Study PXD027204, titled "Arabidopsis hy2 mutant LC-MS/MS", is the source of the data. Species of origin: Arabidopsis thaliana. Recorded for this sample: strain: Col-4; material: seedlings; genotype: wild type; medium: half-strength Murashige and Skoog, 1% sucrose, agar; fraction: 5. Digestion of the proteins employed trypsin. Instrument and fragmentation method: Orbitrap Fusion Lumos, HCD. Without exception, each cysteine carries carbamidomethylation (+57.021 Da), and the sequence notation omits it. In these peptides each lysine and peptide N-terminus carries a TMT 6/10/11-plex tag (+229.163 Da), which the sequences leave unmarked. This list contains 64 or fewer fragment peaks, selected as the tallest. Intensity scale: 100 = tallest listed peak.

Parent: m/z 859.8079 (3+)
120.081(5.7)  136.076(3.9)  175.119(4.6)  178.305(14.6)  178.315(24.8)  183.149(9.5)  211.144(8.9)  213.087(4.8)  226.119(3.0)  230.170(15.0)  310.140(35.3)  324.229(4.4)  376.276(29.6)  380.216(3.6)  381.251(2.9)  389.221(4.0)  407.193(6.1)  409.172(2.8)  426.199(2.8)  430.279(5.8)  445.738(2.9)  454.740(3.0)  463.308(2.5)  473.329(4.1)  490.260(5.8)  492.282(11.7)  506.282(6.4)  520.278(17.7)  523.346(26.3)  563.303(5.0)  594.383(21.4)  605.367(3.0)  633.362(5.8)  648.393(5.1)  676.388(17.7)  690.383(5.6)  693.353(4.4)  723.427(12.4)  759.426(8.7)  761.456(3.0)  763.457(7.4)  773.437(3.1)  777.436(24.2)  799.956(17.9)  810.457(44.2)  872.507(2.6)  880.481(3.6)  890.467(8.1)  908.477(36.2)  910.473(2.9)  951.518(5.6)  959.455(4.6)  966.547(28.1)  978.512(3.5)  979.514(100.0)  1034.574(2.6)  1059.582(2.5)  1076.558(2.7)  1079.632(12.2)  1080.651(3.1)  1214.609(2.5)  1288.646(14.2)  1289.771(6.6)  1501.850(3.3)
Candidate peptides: {"FEGITMAPPDPILGVSEAFK": 0.99}
PTMs: only the fixed ones
Molecular formula: C114[13C]8H191N23[15N]2O33S
Theoretical neutral mass: 2576.3966 Da
Share of listed intensity explained: 79%
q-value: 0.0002
Order not shown by the fragments: F1-E2, P9-D10, P11-I12, G14-V15
Ion assignments: 120.081 -> imm. F | 183.149 -> internal PI-CO | 211.144 -> internal PI | 213.087 -> internal PD | 230.170 -> tag ion | 310.140 -> internal PPD | 324.229 -> internal PIL | 376.276 -> y1 | 381.251 -> internal PILG | 407.193 -> internal PPDP | 506.282 -> b2 | 520.278 -> internal PPDPI | 523.346 -> y2 | 563.303 -> b3 | 594.383 -> y3 | 633.362 -> internal PPDPIL | 648.393 -> a4 | 676.388 -> b4 | 723.427 -> y4 | 759.426 -> b5-H2O | 777.436 -> b5 | 799.956 -> y13++ | 810.457 -> y5 | 880.481 -> a6 | 890.467 -> b6-H2O | 908.477 -> b6 | 951.518 -> y16++ | 966.547 -> y7 | 979.514 -> b7 | 1076.558 -> b8 | 1079.632 -> y8 | 1288.646 -> b10 | 1289.771 -> y10 | 1501.850 -> y12